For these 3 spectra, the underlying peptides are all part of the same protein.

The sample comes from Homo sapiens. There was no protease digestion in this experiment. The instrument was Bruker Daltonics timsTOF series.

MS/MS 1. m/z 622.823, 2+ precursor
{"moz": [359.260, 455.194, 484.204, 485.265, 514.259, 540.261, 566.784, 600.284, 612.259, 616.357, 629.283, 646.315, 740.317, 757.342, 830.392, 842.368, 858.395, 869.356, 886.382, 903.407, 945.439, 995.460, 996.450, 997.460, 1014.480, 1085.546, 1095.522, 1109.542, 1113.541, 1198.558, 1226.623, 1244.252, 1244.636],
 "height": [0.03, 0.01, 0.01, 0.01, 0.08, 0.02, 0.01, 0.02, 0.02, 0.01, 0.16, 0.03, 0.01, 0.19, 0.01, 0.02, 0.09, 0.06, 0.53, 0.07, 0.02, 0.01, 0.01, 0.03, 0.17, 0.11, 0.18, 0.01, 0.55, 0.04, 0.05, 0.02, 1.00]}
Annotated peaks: 359.260 [y3] | 616.357 [y5] | 514.259 [b4] | 629.283 [b5] | 757.342 [b6] | 886.382 [b7] | 1014.480 [b8] | 1113.541 [b9] | 612.259 [b5-17] | 740.317 [b6-17] | 869.356 [b7-17] | 996.450 [b8-18] | 997.460 [b8-17] | 1095.522 [b9-18] | 858.395 [a7] | 1085.546 [a9] | 1244.636 [precursor] | 485.265 [int. QEKV]
Candidates, best first: {"RELDDQEKVL": 0.99}

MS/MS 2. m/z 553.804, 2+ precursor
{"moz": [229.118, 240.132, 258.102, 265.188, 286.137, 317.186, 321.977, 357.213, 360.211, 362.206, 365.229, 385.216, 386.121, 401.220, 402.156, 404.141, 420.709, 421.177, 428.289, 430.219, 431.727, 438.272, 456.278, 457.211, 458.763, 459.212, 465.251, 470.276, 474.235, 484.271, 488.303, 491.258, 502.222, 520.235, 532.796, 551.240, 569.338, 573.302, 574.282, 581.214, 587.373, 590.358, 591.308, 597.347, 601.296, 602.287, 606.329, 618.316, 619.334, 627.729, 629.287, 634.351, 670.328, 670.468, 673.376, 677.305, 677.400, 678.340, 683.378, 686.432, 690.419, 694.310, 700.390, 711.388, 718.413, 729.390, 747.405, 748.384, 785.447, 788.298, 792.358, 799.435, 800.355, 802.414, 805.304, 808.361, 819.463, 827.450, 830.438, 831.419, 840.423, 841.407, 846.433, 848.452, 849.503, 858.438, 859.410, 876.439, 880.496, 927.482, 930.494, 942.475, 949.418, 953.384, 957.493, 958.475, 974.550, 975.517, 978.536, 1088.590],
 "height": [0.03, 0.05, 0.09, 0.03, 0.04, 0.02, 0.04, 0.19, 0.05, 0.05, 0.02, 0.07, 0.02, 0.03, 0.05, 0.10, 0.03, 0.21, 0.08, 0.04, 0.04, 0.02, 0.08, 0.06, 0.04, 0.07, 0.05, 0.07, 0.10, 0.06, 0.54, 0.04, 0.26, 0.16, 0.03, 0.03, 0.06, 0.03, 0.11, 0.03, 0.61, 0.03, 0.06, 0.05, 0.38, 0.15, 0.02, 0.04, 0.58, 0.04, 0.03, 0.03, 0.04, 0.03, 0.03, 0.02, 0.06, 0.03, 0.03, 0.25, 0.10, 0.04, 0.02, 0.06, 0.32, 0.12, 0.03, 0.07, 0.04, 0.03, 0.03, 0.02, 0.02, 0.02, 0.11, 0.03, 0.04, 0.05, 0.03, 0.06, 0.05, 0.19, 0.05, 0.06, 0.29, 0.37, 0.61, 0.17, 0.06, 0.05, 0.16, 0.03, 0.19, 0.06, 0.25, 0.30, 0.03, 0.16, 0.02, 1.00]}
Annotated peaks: 360.211 [y3] | 488.303 [y4] | 587.373 [y5] | 686.432 [y6] | 849.503 [y7] | 978.536 [y8] | 258.102 [b2] | 421.177 [b3] | 520.235 [b4] | 747.405 [b6] | 876.439 [b7] | 975.517 [b8] | 404.141 [b3-17] | 502.222 [b4-18] | 601.296 [b5-18] | 602.287 [b5-17] | 729.390 [b6-18] | 858.438 [b7-18] | 859.410 [b7-17] | 430.219 [b7-17^2] | 957.493 [b8-18] | 958.475 [b8-17] | 848.452 [a7] | 229.118 [int. EV] | 357.213 [int. VKE] | 362.206 [int. YVV] | 456.278 [int. VVKE]
Candidates, best first: {"QEYVVKEVL": 0.99}

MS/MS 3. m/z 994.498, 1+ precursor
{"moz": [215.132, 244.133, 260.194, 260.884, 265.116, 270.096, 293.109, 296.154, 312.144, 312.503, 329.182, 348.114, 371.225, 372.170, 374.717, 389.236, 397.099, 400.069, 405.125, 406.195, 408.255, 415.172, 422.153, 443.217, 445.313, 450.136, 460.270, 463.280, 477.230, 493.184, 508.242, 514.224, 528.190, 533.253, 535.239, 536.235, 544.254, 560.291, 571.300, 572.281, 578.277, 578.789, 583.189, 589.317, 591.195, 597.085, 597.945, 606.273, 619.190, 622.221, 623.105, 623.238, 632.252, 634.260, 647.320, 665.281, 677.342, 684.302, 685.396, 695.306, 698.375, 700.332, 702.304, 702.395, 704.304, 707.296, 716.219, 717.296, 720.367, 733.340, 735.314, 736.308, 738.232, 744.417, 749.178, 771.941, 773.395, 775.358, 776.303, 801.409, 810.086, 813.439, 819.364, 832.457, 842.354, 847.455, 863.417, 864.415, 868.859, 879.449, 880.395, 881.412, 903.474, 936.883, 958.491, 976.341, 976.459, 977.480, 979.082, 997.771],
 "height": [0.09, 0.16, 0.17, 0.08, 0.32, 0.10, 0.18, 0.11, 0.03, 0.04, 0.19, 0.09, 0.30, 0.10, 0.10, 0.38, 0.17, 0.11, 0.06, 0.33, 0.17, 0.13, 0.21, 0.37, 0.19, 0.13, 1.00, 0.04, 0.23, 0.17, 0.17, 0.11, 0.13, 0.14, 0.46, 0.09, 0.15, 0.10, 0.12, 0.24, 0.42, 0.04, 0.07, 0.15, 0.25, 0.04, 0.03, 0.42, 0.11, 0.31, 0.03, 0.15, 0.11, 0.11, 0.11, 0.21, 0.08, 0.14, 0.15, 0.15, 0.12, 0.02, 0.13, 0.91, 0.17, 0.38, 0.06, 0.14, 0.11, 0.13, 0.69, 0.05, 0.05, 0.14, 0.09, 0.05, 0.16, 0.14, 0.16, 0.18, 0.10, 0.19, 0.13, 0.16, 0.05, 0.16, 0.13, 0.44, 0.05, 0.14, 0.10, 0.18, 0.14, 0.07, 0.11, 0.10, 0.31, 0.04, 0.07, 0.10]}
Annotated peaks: 260.194 [y2] | 389.236 [y3] | 460.270 [y4] | 589.317 [y5] | 702.395 [y6] | 293.109 [b2] | 406.195 [b3] | 535.239 [b4] | 606.273 [b5] | 735.314 [b6] | 863.417 [b7] | 371.225 [y3-18] | 571.300 [y5-18] | 572.281 [y5-17] | 813.439 [y7-18] | 717.296 [b6-18] | 265.116 [a2] | 578.277 [a5] | 977.480 [precursor-17] | 329.182 [int. AEK] | 372.170 [int. ELE] | 443.217 [int. ELEA] | 536.235 [b4 iso1] | 736.308 [b6 iso1]
Candidates, best first: {"YELEAEKL": 0.99}

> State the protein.
Periplakin (PPL, O60437).